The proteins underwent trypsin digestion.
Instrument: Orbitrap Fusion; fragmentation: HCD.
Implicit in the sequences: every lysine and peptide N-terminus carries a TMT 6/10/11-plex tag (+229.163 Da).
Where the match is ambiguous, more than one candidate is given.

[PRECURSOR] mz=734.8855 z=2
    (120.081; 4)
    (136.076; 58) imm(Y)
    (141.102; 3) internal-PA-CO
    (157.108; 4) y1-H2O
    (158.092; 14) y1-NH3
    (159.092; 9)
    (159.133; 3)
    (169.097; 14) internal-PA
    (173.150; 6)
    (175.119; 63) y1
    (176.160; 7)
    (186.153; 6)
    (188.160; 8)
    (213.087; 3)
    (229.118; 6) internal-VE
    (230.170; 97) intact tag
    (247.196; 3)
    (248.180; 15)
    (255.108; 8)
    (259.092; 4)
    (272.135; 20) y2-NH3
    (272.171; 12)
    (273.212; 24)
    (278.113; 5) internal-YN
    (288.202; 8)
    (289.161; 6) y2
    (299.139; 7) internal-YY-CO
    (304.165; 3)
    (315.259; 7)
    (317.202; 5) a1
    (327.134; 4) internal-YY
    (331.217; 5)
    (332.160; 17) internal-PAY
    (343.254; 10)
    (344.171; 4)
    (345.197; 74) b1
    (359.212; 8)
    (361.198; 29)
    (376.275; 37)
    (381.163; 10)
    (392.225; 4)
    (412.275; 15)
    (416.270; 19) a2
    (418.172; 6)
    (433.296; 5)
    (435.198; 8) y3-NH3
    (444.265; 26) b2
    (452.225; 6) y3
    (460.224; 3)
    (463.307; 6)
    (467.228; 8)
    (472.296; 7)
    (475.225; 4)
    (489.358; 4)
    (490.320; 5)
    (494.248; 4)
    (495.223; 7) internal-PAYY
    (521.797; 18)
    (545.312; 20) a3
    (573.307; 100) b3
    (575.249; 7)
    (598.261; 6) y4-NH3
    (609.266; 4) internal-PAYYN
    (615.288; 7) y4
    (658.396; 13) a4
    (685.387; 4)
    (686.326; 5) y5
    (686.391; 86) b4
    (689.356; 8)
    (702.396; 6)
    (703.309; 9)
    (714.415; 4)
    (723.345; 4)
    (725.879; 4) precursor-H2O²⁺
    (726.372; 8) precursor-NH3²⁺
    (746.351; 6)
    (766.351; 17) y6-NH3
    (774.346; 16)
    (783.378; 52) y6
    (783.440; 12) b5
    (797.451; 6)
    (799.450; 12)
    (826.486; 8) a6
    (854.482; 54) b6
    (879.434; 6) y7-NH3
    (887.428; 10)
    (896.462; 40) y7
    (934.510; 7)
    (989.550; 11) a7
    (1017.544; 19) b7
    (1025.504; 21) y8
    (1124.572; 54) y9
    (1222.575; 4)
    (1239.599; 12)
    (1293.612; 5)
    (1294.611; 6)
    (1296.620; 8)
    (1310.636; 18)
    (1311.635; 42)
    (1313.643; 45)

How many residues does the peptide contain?
Residues: 10.

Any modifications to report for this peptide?
No.

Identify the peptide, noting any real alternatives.
  DVELPAYYNR (near certain, 99%)

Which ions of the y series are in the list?
y1, y2, y3, y4, y5, y6, y7, y8 and y9.